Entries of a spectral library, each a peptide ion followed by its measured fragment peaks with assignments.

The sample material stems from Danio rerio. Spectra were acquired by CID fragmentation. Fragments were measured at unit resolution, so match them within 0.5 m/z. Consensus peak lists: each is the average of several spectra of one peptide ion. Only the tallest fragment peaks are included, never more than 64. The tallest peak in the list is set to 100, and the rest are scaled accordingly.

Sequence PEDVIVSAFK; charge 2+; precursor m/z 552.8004
199.0=20 "a2",
199.6=9,
227.0=28 "b2",
227.6=10,
228.0=7,
294.2=10 "y2",
341.2=14,
342.2=52 "b3",
342.8=12,
343.2=10,
365.2=10 "y3",
413.2=22 "a4",
414.2=8,
441.2=29 "b4",
442.2=10 "b4 13C",
452.2=33 "y4",
453.2=14 "y4 13C",
508.2=8,
515.4=10,
518.2=10,
519.0=7,
522.0=8,
526.0=11,
526.4=12,
527.0=9,
532.8=9,
533.4=10,
534.6=14,
535.2=9,
536.0=10,
536.4=8,
536.8=10,
539.0=9,
540.4=10,
542.0=12,
542.4=10,
543.0=11,
543.8=24 "p-H2O++",
544.6=15,
545.8=10,
547.0=13,
548.4=9,
550.6=31,
571.0=14,
571.6=17,
572.0=12,
572.6=9,
581.0=7,
625.2=7 "a6",
635.2=8 "b6-H2O",
653.0=13,
654.4=8,
664.4=72 "y6",
665.2=31,
666.4=8,
694.4=7,
763.4=25 "y7",
764.2=14,
878.4=100 "y8",
879.4=52 "y8 13C",
880.4=15,
1007.4=18 "y9",
1008.6=14 "y9 13C",
1009.6=8
Conf.: 0.99

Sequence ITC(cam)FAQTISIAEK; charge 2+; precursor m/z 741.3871
340.8=18,
346.6=39,
347.2=37 "y3 or a3",
460.4=21 "y4",
547.4=94 "y5",
548.4=32 "y5 13C",
564.4=16,
575.2=20,
593.4=25 "b5",
617.6=18,
625.4=23,
627.4=20,
628.0=24,
634.4=57 "y11++",
634.8=41,
635.4=24,
659.8=18,
660.4=33 "y6",
661.6=19 "y6 13C",
668.2=18,
694.8=18,
698.8=20,
702.4=18,
704.4=21 "b6-NH3",
710.8=17,
718.4=21,
720.4=22,
721.4=25 "b6",
723.6=19,
724.0=16,
724.4=25,
726.8=18,
727.4=24,
731.0=19,
731.8=17,
732.4=100 "p-H2O++",
733.0=60,
733.4=40,
734.4=30,
735.2=26,
761.6=42 "y7",
762.6=23 "y7 13C",
780.6=32,
781.0=21,
822.4=23 "b7",
872.4=20,
873.4=21,
889.6=45 "y8",
890.4=20 "y8 13C",
890.8=22,
902.0=32,
917.4=19,
918.6=17,
935.6=29 "b8",
942.4=22,
960.6=50 "y9",
961.6=27 "y9 13C",
962.6=16,
1002.0=24,
1099.6=19,
1107.8=24 "y10",
1108.6=28,
1267.8=17 "y11",
1268.8=17
Conf.: 0.99